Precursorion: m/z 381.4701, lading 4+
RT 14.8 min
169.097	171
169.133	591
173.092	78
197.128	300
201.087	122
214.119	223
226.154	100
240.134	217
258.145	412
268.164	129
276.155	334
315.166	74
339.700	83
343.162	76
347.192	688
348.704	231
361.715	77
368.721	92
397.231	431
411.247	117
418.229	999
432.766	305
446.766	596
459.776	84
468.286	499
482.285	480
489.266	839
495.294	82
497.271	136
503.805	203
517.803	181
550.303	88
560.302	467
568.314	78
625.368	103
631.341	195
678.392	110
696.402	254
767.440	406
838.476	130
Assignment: not identified

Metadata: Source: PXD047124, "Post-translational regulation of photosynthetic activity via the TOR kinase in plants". The sample was prepared from Nicotiana benthamiana. Conditions of this sample: material: leaf. Enzyme: trypsin. Fragment spectra were generated by HCD and measured on Q Exactive.